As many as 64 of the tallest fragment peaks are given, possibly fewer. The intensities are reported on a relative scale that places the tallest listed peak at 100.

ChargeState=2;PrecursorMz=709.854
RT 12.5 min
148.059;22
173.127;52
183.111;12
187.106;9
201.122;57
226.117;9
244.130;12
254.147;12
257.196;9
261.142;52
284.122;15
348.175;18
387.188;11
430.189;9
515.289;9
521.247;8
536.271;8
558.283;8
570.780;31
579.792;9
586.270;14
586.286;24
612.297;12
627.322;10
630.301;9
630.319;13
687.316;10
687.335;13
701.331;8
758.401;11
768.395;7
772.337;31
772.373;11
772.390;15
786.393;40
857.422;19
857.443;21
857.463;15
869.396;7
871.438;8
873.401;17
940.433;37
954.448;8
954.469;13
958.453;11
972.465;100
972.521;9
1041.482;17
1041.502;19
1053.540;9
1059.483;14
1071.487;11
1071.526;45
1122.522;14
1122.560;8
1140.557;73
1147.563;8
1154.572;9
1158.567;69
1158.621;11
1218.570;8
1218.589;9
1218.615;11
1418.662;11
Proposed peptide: VTADKDGVADVSIE
Certainty: confident, 99%
Could also be: none
Mods: none; Elemental formula: C59H99N15O25; Cleavages seen: 12 of 13; Protein: Superoxide dismutase [Cu-Zn] (SOD1, P00441); Protein positions: 88-101; Residues whose order the peaks leave open: V1-T2
Labelled peaks:
148.059,y1
261.142,y2
348.175,y3
1147.563,y11
1218.589,y12
201.122,b2
387.188,b4
515.289,b5
630.301,b6
687.335,b7
786.393,b8
857.443,b9
972.465,b10
1071.526,b11
536.271,b11^2+
1158.567,b12
579.792,b12^2+
183.111,b2-H2O
254.147,b3-H2O
612.297,b6-H2O
768.395,b8-H2O
954.448,b10-H2O
1053.540,b11-H2O
1140.557,b12-H2O
570.780,b12-H2O^2+
627.322,b13-H2O^2+
173.127,a2
758.401,a8
701.331,precursor-NH3^2+
187.106,int VS
244.130,int DK

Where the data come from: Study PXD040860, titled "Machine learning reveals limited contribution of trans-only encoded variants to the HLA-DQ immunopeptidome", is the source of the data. The sample comes from Homo sapiens. Recorded for this sample: run type: fraction series; strain: IHW09090; material: HLA-homozygous B lymphoblastoid cells; medium: RPMI with 15% fetal bovine serum and sodium pyruvate; extract: HLA-DQ-bound peptides (SPVL3 antibody affinity eluate); fraction: RP-HPLC fraction 19. The peptides went into the measurement without being digested by a protease. Instrument: TripleTOF 5600.